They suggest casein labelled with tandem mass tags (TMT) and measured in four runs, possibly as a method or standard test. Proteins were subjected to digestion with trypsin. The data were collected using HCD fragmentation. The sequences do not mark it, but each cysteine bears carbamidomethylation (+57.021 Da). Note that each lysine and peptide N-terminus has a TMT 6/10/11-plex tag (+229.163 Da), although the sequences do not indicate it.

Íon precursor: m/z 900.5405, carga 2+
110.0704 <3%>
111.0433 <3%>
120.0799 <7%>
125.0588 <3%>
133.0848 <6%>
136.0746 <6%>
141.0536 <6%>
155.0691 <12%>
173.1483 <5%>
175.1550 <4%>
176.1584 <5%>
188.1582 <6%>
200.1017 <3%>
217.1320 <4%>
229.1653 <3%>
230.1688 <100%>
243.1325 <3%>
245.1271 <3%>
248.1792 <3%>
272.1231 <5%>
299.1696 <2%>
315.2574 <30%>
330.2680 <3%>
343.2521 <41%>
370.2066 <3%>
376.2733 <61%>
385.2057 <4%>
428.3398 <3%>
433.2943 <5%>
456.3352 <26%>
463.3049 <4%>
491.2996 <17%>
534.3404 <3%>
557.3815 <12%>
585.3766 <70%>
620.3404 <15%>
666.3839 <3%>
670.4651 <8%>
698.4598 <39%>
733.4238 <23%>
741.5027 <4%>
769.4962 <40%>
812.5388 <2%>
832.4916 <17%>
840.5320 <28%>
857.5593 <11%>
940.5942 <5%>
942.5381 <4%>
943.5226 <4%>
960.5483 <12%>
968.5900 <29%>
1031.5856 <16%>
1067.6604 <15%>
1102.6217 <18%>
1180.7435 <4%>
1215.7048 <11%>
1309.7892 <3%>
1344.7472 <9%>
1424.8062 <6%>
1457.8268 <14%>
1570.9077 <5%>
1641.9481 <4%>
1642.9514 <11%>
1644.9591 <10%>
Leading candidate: ILELAAQVLEDK
Conf.: confident, 99%
Modifications: only the fixed ones | Cleavages seen: 11 of 11 | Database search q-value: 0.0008 | Peptide ends: one end was not made by the enzyme | Stretches of unproven order: none
Peak identities: whole tag (230.17), b3 (585.38), y1 (376.27), b1 (343.25), b5 (769.50), b4 (698.46), a1 (315.26), b7 (968.59), b6 (840.53), b2 (456.34), y4 (733.42), y8 (1102.62), y5 (832.49), y2 (491.30), y7 (1031.59), y3 (620.34), b8 (1067.66), y11 (1457.83), a3 (557.38), y6 (960.55), y9 (1215.70), y10 (1344.75), a4 (670.47), b11 (1424.81), a7 (940.59), y6-NH3 (943.52), b9 (1180.74), a5 (741.50), int ELAA (385.21), y6-H2O (942.54), a2 (428.34), int LE (243.13), b10 (1309.79), int AAQV (370.21), int AQ (200.10), int AQV (299.17), a6 (812.54)